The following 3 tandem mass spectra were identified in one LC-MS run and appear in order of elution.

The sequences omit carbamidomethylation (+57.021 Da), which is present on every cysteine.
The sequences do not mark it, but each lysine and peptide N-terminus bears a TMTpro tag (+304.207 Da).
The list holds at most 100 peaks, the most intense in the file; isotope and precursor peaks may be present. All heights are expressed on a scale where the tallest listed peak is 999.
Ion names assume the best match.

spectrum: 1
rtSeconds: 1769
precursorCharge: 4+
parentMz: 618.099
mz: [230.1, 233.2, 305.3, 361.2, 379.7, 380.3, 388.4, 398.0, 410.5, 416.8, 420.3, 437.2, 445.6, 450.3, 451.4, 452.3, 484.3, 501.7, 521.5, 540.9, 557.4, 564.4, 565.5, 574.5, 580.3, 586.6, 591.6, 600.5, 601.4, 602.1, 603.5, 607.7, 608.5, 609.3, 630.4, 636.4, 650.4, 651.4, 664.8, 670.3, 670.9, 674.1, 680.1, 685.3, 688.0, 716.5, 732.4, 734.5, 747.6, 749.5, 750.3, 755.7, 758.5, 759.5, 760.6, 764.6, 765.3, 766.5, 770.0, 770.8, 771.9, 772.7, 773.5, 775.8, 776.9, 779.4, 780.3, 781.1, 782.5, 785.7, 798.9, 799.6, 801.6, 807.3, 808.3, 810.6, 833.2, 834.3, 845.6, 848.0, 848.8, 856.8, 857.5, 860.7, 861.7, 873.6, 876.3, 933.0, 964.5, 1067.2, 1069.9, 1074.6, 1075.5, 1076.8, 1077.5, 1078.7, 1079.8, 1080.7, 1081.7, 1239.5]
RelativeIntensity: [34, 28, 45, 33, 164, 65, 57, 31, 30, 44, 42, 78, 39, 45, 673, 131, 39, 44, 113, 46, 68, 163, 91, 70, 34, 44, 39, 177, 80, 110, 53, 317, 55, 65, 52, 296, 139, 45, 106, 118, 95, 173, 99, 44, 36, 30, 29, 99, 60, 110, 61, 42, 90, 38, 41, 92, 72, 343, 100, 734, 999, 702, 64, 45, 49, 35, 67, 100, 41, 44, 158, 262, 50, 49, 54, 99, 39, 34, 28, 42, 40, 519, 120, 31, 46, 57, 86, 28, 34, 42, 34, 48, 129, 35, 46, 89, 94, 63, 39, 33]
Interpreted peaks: 379.7 (y4(2+)), 451.4 (y1), 452.3 (y1 isotope), 521.5 (b2), 564.4 (y2), 603.5 (y3-H2O), 607.7 (y11(3+)), 636.4 (b12(3+)), 650.4 (b3), 651.4 (b3 isotope), 670.3 (b7(2+)), 674.1 (b13(3+)), 734.5 (b8(2+)), 749.5 (b4), 750.3 (b4 isotope), 758.5 (y4), 759.5 (y4 isotope), 798.9 (b9(2+)), 810.6 (y9(2+)), 856.8 (b10(2+)), 873.6 (y5)
Call: SEEVTGKQEDHGIK
Probability: 0.99
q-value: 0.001

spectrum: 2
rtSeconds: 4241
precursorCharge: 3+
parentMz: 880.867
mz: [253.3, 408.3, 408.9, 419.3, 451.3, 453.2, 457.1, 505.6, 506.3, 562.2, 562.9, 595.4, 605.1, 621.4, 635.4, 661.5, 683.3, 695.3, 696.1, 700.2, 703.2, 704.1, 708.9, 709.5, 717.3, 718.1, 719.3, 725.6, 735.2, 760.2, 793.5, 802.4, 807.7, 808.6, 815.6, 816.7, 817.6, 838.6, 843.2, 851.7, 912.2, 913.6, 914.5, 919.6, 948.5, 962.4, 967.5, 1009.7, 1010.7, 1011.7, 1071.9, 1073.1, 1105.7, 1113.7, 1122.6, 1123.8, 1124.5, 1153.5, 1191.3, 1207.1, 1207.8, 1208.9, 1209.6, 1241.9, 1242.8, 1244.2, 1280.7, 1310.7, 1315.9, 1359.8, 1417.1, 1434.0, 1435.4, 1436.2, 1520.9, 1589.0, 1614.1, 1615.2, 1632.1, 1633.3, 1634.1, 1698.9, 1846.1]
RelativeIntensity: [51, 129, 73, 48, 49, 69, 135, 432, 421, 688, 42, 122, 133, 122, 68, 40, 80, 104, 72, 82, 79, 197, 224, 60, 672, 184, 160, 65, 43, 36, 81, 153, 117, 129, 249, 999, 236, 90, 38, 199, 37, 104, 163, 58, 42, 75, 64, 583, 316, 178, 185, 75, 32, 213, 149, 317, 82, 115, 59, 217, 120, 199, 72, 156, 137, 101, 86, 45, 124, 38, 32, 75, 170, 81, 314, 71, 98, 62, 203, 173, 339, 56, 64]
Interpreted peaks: 408.3 (y5(2+)), 419.3 (b1), 451.3 (y1), 457.1 (y6(2+)), 505.6 (y7(2+)), 562.2 (b5(2+)), 595.4 (y9-H2O(2+)), 621.4 (y3), 717.3 (b8(2+)), 760.2 (y12(2+)), 807.7 (b10-H2O(2+)), 815.6 (y5), 816.7 (b10(2+)), 913.6 (b12(2+)), 962.4 (b13(2+)), 1009.7 (y7), 1105.7 (b5-NH3), 1122.6 (b5), 1207.8 (y9), 1315.9 (b7-NH3), 1434.0 (b8), 1632.1 (b10), 1633.3 (b10 isotope), 1634.1 (y13)
Call: NVGKDPLTPTPPPPVAK
Probability: 0.99
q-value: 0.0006

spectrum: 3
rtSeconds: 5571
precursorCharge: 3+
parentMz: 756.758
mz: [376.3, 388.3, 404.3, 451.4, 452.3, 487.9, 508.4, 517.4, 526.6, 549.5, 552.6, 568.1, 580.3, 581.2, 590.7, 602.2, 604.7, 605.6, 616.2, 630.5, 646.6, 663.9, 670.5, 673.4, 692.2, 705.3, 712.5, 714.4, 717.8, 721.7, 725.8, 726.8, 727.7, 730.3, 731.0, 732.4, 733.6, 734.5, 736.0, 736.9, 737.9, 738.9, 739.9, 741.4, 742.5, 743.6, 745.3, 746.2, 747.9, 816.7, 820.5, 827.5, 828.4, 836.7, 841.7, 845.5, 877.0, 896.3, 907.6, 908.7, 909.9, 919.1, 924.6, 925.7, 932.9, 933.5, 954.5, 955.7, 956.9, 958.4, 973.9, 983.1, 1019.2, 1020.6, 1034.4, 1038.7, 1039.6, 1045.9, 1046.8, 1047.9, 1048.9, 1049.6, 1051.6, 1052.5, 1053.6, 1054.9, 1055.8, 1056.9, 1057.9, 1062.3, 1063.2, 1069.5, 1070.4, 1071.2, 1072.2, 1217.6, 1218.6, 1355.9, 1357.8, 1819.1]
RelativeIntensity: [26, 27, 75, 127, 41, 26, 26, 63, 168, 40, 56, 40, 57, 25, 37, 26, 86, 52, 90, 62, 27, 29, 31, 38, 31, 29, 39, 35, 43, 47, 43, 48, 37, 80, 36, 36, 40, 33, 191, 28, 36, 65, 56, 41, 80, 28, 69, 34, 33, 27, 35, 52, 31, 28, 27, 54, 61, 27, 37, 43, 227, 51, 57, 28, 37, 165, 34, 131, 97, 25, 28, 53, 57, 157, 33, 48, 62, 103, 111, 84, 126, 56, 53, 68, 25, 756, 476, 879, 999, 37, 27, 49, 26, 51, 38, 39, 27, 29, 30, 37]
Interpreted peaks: 376.3 (a1), 404.3 (b1), 451.4 (y1), 452.3 (y1 isotope), 517.4 (b2), 580.3 (y2), 581.2 (y2 isotope), 616.2 (b7(2+)), 630.5 (b3), 816.7 (b4), 909.9 (b12(2+)), 924.6 (y5), 925.7 (y5 isotope), 955.7 (b5-NH3), 1020.6 (y6-H2O), 1038.7 (y6)
Call: VIIWREENGTWEK
Probability: 0.90
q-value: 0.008

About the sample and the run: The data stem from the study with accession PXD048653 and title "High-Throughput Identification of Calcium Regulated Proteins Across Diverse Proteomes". The origin of the sample is Homo sapiens. Digestion protease: trypsin. Instrument: Orbitrap Eclipse, CID. Fragment tolerance: 0.5 m/z.